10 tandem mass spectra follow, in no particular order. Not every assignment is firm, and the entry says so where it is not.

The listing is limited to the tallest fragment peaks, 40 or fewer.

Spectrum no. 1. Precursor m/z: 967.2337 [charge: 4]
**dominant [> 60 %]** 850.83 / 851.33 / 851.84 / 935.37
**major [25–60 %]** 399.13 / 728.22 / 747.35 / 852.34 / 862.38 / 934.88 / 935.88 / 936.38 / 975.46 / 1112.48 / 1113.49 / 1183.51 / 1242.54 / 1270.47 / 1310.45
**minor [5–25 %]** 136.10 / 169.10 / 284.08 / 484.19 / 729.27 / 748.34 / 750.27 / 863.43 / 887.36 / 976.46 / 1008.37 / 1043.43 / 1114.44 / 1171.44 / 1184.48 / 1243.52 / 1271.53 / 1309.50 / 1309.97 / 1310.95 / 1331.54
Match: none found

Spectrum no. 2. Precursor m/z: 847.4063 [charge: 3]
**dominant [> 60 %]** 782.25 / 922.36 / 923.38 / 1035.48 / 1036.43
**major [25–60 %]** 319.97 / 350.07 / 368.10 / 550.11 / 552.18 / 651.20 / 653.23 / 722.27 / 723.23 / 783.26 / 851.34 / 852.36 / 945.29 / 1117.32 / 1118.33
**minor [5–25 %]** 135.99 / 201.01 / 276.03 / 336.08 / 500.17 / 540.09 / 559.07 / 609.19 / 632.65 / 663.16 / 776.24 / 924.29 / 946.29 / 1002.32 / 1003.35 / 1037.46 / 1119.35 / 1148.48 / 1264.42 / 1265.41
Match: MVHN[+0.9840]GIEYGDM[+15.9949]QLIAEAYDLLK
Probability correct: 0.95
Also possible: none found
Identified fragments:
m/z 1035.48: y9
m/z 922.36: y8
m/z 782.25: b7
m/z 1036.43: y9 isotope
m/z 923.38: y8 isotope
m/z 1117.32: b10
m/z 722.27: y6
m/z 851.34: y7
m/z 783.26: b7 isotope
m/z 368.10: b3
m/z 653.23: b6
m/z 852.36: y7 isotope
m/z 651.20: y5
m/z 350.07: b3-H2O
m/z 945.29: b8 or b17++
m/z 723.23: y6 isotope
m/z 540.09: b5
m/z 559.07: b10++
m/z 135.99: immonium Y
m/z 632.65: b11++
m/z 1002.32: b9
m/z 1148.48: y10
m/z 1264.42: b11
m/z 1265.41: b11 isotope

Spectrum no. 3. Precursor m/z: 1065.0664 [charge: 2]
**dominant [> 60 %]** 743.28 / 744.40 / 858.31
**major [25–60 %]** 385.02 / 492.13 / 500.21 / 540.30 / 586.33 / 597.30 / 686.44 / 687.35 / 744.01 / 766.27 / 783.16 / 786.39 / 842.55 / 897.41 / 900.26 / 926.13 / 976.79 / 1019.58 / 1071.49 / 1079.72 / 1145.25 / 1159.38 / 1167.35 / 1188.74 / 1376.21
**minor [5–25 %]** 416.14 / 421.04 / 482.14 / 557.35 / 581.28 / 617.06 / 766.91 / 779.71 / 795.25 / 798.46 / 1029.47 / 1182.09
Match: no confident match

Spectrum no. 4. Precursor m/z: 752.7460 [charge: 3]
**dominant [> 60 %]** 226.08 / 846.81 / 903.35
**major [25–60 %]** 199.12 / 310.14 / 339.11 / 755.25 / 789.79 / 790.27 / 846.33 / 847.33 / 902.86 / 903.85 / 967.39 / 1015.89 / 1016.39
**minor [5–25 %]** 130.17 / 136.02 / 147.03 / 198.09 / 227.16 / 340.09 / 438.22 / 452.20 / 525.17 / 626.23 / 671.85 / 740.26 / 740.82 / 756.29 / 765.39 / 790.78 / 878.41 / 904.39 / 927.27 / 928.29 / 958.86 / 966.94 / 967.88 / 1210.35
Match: LIPQLIVIRPADGN[+0.9840]ETSGAYK
Probability correct: 0.95
Also possible: none found
Identified fragments:
m/z 903.35: y17++
m/z 846.81: y16++
m/z 790.27: y15++
m/z 1015.89: y19++
m/z 199.12: a2
m/z 310.14: y2
m/z 755.25: y7
m/z 967.39: y18++
m/z 927.27: y9
m/z 136.02: immonium Y
m/z 740.26: y14++
m/z 147.03: y1
m/z 438.22: y4
m/z 452.20: b4
m/z 756.29: y7 isotope
m/z 1210.35: y12
m/z 626.23: y6
m/z 928.29: y9 isotope
m/z 525.17: y5

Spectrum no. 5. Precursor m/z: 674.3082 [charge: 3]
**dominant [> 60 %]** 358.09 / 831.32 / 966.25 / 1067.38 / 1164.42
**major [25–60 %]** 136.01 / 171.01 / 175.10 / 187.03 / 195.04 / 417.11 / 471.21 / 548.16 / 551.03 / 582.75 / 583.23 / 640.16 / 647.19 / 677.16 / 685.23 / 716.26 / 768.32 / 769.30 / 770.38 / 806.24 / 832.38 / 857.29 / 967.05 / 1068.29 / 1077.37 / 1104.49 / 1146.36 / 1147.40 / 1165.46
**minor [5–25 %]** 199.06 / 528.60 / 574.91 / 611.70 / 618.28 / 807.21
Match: GHYLN[+0.9840]VTAPTC[+57.0215]EEMLER
Probability correct: 0.95
Also possible: none found
Identified fragments:
m/z 1067.38: y8
m/z 1164.42: y9
m/z 358.09: b3
m/z 966.25: y7
m/z 806.24: y6
m/z 195.04: b2
m/z 175.10: y1
m/z 857.29: b8
m/z 677.16: y5
m/z 769.30: b7-NH3
m/z 1068.29: y8 isotope
m/z 548.16: y4
m/z 582.75: y9++
m/z 1165.46: y9 isotope
m/z 967.05: y7 isotope
m/z 768.32: b7-H2O
m/z 471.21: b4
m/z 685.23: b6
m/z 417.11: y3
m/z 136.01: immonium Y
m/z 770.38: b7-NH3 isotope
m/z 807.21: y6 isotope
m/z 618.28: y10++
m/z 528.60: b10++

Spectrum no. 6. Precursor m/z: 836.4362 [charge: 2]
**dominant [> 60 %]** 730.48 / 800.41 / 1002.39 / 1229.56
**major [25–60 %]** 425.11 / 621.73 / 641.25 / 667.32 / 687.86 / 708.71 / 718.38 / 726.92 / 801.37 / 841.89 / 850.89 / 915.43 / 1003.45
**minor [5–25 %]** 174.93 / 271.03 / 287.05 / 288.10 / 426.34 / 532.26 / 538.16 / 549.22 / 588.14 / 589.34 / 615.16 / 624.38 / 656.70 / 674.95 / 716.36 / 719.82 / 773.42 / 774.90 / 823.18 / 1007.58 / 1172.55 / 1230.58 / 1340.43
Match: SGGIQGGISN[+0.9840]GENIVLR
Probability correct: 0.75
Also possible: SGGIQGGISNGEN[+0.9840]IVLR (prob. 0.15)
Localization is not certain.
Identified fragments (top candidate):
m/z 800.41: y7
m/z 1002.39: y9
m/z 1229.56: y12
m/z 726.92: y14-H2O++
m/z 1003.45: y9 isotope
m/z 425.11: b5-H2O
m/z 915.43: y8
m/z 801.37: y7 isotope
m/z 287.05: a4
m/z 288.10: y2
m/z 174.93: y1
m/z 615.16: y12++
m/z 271.03: y2-NH3
m/z 1172.55: y11
m/z 1230.58: y12 isotope
m/z 549.22: y10-H2O++

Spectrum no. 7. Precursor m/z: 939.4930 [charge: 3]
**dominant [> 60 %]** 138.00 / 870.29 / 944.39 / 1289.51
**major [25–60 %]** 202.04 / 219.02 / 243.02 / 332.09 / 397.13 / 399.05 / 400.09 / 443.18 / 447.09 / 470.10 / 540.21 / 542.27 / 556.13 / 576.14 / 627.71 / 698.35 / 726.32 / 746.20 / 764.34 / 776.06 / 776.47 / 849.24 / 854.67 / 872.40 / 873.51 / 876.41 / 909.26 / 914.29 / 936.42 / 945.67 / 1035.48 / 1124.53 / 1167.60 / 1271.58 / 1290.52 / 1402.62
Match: AM[+15.9949]LEDIAVLTGGQVITEDAGLKLEN[+0.9840]AK
Probability correct: 0.75
Also possible: none found
Identified fragments:
m/z 1289.51: y12
m/z 870.29: b17-H2O++
m/z 944.39: y9
m/z 1402.62: y13
m/z 872.40: y17++
m/z 332.09: b3
m/z 219.02: b2
m/z 764.34: b15++
m/z 1290.52: y12 isotope
m/z 576.14: b5

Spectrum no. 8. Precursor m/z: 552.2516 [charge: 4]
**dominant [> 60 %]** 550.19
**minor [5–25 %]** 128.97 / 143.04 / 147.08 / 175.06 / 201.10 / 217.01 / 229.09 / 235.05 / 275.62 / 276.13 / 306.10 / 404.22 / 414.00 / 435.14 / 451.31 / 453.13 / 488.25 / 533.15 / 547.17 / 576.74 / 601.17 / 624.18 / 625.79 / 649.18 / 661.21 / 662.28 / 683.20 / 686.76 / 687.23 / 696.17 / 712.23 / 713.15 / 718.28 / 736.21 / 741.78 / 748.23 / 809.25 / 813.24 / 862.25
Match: GGLDFTKDDENINSQPFMR, carrying a sodium ion in place of a proton (+21.982 Da) at an undetermined site
Probability correct: 0.40
Also possible: none found
Identified fragments:
m/z 550.19: y4
m/z 175.06: y1
m/z 453.13: y3
m/z 306.10: y2
m/z 275.62: y4++
m/z 435.14: y3-H2O
m/z 748.23: y6-NH3
m/z 661.21: y5-NH3
m/z 686.76: y11++
m/z 862.25: y7-NH3

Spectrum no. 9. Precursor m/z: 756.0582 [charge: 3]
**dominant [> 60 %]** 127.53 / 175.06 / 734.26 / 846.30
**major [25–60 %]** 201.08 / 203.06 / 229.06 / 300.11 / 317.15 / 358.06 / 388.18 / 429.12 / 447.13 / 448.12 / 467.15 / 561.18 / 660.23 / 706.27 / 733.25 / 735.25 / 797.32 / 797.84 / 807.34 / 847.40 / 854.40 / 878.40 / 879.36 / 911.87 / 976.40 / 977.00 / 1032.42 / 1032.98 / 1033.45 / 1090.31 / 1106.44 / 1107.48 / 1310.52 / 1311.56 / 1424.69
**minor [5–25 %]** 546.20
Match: not identified

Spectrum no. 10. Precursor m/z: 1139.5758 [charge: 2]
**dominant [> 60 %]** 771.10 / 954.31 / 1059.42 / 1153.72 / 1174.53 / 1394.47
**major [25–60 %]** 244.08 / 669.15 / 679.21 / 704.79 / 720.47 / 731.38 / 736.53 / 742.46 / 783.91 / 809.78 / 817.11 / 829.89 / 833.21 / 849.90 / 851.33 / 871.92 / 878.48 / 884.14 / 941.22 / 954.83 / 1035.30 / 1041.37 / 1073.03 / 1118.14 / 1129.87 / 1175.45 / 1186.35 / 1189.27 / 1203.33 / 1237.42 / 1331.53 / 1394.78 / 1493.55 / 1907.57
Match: LIGSPPGYVGYN[+0.9840]EGGQLTEAVR
Probability correct: 0.35
Also possible: none found
Identified fragments:
m/z 954.31: y18++
m/z 1174.53: y11
m/z 1059.42: y10
m/z 1394.47: y13
m/z 1175.45: y11 isotope
m/z 669.15: y12++
m/z 884.14: b9
m/z 941.22: b10
m/z 1493.55: y14
m/z 1907.57: y18

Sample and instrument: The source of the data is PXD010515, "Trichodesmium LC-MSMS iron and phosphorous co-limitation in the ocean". The specimen is from Trichodesmium erythraeum IMS101. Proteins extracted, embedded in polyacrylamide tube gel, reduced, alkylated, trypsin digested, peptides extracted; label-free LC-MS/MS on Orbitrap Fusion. The sample: strain: IMS101. The peptides result from digestion with trypsin. Acquired on Orbitrap Fusion. Expect fragment mass errors of up to 0.5 m/z.